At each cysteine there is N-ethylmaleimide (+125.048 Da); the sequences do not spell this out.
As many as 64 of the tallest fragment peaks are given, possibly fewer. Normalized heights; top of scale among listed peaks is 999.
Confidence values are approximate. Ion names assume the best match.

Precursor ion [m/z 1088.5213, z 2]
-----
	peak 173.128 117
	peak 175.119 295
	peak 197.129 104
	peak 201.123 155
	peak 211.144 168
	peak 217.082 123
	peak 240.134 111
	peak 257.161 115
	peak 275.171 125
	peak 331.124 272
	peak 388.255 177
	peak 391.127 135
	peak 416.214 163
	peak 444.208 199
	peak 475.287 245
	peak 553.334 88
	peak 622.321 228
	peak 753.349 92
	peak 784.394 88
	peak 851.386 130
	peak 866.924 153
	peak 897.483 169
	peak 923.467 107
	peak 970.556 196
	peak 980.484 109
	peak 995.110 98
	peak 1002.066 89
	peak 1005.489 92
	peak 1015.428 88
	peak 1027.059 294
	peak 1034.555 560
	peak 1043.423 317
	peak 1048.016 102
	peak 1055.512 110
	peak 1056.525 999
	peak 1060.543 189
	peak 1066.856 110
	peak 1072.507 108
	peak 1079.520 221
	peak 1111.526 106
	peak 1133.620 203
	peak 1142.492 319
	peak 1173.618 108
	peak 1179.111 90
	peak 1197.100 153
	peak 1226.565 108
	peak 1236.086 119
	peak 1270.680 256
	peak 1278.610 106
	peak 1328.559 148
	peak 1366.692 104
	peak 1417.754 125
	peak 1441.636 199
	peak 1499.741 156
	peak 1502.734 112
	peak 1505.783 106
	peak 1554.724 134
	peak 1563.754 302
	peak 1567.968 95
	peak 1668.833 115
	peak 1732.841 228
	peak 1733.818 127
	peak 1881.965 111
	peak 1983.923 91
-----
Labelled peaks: 1056.525 precursor-CH4SO++, 1034.555 y(9), 1142.492 b(9), 1043.423 b(8), 331.124 b(3), 1270.680 y(11), 475.287 y(4), 622.321 y(5), 1732.841 y(14), 1079.520 precursor-H2O++, 1133.620 y(10), 1441.636 b(12), 444.208 b(4), 970.556 y(9)-CH4SO, 388.255 y(3), 416.214 a(4), 201.123 internal SL, 866.924 y(14)++, 1328.559 b(11), 1554.724 b(13), 851.386 b(14)++, 275.171 y(2), 1417.754 y(12), 217.082 b(2), 173.128 internal SL-CO, 257.161 y(2)-H2O, 1668.833 y(14)-CH4SO, 980.484 y(16)++, 923.467 y(15)++, 1015.428 a(8)
Peptide call: SENICSFHVGEIIM[+15.9949]SLQK
Posterior probability: 99%
Next best: none close
PTMs: oxidation on M14
Elemental formula: C94H150N24O31S2
Explained intensity: 60%
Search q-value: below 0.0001
From protein: Splicing factor 3B subunit 3 (Sf3b3, Q9W0M7)
Stretches of unproven order: S1-E2, C5-S6, G10-E11, Q17-K18

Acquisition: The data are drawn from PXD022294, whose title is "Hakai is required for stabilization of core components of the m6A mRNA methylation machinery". The sample was sourced from Drosophila melanogaster. Sample details: strain: S2R+; material: cells; genotype: control knockdown (lacZ dsRNA). The digesting enzyme was trypsin. Fragmentation: HCD; instrument: Q Exactive Plus.